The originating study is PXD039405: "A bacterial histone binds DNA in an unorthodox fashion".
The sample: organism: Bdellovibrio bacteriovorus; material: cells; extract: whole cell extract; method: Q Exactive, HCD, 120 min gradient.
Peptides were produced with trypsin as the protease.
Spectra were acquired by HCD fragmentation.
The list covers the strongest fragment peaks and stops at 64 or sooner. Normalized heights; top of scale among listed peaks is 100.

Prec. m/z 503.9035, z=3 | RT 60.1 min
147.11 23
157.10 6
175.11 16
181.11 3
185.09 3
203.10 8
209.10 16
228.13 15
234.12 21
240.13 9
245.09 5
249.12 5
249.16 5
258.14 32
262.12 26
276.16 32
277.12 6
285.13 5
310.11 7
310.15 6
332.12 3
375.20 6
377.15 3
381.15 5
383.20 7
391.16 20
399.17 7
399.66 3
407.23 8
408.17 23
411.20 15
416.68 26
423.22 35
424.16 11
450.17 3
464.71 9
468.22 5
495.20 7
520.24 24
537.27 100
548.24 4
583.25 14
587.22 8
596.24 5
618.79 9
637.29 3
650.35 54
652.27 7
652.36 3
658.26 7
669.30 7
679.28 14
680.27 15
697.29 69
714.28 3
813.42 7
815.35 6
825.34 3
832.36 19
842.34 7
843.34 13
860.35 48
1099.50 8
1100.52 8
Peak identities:
mz,ion
147.11,y1
276.16,y2
423.22,y3
537.27,y4
650.35,y5
813.42,y6
1099.50,y9
618.79,y10(2+)
203.10,b2
411.20,b4
468.22,b5
583.25,b6
697.29,b7
860.35,b8
258.14,y2-18
520.24,y4-17
185.09,b2-18
679.28,b7-18
680.27,b7-17
842.34,b8-18
175.11,a2
383.20,a4
669.30,a7
832.36,a8
181.11,internal AH-28
209.10,internal AH
228.13,internal IN
234.12,internal NF-28
249.12,internal FE-28
262.12,internal NF
277.12,internal FE
310.11,internal HGD
310.15,internal TAH
375.20,internal INF
381.15,internal AHGD
391.16,internal NFE
424.16,internal HGDN
Candidates, best first:
  TTAHGDNYINFEK (prob. 99%)
Modified residues: none
Formula: C66H96N18O23
Monoisotopic mass: 1508.6896 Da
Error: -0.6 ppm
Matched intensity: 79%
Bond coverage: 11 of 12
Organism: Bdellovibrio bacteriovorus